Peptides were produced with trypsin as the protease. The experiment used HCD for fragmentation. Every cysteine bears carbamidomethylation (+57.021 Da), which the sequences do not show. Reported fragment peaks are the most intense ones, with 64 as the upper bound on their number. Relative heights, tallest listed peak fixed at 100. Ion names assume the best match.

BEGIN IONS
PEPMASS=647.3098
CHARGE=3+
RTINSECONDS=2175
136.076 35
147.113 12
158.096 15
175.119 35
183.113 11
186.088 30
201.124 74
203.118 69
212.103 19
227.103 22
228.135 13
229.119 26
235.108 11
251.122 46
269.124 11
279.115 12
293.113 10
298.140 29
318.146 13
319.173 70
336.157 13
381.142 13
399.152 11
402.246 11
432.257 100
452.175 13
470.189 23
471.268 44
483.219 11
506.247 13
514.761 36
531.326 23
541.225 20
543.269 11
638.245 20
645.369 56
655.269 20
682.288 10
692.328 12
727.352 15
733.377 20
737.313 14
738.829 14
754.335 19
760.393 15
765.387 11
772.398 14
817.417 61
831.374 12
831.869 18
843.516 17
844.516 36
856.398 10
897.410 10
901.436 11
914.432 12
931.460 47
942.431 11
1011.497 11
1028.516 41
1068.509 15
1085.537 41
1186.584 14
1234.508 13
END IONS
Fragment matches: 175.119 -> y1, 183.113 -> int. VT-H2O, 186.088 -> int. AN, 201.124 -> int. VT, 212.103 -> int. PN, 227.103 -> int. PE, 269.124 -> int. GPN, 298.140 -> int. PEA, 319.173 -> y3, 381.142 -> b4-H2O, 399.152 -> b4, 432.257 -> y4, 452.175 -> b5-H2O, 470.189 -> b5, 483.219 -> int. PEAAN, 506.247 -> y10-NH3^2, 514.761 -> y10^2, 531.326 -> y5, 541.225 -> b6, 543.269 -> y11^2, 638.245 -> b7-NH3, 645.369 -> y6, 655.269 -> b7, 727.352 -> y15-NH3^2, 737.313 -> b8-NH3, 754.335 -> b8, 760.393 -> y7, 817.417 -> y8, 914.432 -> y9-NH3, 931.460 -> y9, 1028.516 -> y10, 1068.509 -> y11-NH3, 1085.537 -> y11, 1186.584 -> y12
Possible identities:
1. N(deam)GPEAANVTGPNGDNVIGSR, probability 95%
Modifications: deamidation on N1
Formula: C78H126N26O32
Share of listed intensity explained: 63%
Order taken from the database: N1-E4, G18-S19